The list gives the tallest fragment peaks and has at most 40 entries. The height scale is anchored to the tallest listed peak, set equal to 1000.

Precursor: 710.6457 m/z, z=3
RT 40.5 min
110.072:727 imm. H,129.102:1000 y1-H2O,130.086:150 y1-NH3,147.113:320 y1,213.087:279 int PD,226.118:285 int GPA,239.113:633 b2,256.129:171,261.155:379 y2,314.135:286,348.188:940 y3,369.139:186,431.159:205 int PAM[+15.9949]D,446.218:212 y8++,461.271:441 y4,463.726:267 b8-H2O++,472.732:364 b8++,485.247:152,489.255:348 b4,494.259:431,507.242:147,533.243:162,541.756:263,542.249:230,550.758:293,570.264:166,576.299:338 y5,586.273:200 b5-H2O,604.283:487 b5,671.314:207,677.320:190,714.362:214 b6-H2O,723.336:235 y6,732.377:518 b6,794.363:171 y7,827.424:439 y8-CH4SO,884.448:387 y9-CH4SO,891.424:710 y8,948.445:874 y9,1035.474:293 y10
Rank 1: HTHIDKPDC[+47.9847]SGPAM[+15.9949]DISNK, probability 0.90
Chemical formula: C85H136N26O34S2 | Calculated monoisotopic mass: 2128.9154 Da | Mass error: -0.0 ppm | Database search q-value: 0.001 | Protein match: Transmembrane 9 superfamily member 2 (Tm9sf2, P58021) | Location: 241-259 | Observed mass: 2128.915 Da | Order not fixed by the main ion series: H1-T2, H3-I4, P7-D8

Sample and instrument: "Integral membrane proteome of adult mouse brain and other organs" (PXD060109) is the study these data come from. The sample under study is from Mus musculus. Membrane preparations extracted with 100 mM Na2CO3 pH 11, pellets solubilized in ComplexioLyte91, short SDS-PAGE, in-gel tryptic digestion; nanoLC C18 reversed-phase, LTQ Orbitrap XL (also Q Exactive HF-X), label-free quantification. Sample details: genotype: wild type; material: intestine; extract: integral membrane fraction (carbonate-extracted); time: adult. The proteins had been digested by trypsin.